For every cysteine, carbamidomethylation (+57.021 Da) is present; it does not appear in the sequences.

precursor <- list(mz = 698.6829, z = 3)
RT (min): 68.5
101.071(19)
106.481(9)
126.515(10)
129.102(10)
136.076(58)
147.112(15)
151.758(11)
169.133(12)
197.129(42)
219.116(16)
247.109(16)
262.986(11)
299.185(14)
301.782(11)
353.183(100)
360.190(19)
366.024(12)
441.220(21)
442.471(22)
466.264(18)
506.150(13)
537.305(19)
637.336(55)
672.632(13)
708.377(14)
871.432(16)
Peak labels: {"147.112": "y1 +K", "441.220": "y3 +YM", "637.336": "y5 +PV", "708.377": "y6 +A", "871.432": "y7 +Y", "247.109": "b2 +M[Oxidation]V", "129.102": "y1-H2O", "219.116": "a2", "360.190": "internal PVY", "136.076": "imm(Y)"}
Putative IDs:
1. M[Oxidation]VGIYGGISDTLYAPVYMK 90%
Monoisotopic mass: 2093.0213 Da; Precursor mass error: +2.6 ppm; Share of listed intensity explained: 42%; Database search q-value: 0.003; Observed mass: 2093.027 Da; Order not fixed by the main ion series: M1-V2, G3-L12, P15-V16, Y17-M18

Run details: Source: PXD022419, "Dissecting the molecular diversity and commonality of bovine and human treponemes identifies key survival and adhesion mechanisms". Recorded for this sample: material: cell pellet. Digestion protease: trypsin. Spectra from Q Exactive.